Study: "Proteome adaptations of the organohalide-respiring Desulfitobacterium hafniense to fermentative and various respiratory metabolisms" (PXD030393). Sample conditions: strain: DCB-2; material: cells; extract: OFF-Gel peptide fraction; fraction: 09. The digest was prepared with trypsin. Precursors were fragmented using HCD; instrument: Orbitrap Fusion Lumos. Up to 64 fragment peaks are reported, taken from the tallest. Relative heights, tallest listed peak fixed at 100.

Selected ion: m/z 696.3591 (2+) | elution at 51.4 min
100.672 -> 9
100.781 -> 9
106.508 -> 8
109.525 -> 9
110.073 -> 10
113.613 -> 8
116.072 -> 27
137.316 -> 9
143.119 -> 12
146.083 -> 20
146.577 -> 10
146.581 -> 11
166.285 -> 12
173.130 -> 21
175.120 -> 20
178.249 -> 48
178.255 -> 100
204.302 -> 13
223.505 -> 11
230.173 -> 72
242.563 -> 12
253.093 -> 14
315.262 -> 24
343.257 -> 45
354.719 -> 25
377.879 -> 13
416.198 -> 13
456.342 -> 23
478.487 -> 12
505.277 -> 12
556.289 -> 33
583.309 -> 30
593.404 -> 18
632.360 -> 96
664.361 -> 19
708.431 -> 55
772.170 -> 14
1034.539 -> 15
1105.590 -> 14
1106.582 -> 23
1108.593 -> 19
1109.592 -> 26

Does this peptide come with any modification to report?
Yes, the peptide is modified: a TMT 6/10/11-plex tag on the N-terminus, oxidation on M5 and oxidation on M7.

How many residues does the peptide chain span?
Residues: 9.

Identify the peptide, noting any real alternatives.
[TMT6plex]-LLHDM[Oxidation]QM[Oxidation]SR (prob. 98%)

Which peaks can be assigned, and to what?
  110.07 H immonium
  175.12 y1+
  230.17 intact tag
  315.26 a1+
  343.26 b1+
  354.72 b4++
  456.34 b2+
  593.40 b3+
  664.36 prec-CH4SO++
  708.43 b4+

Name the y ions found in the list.
y1.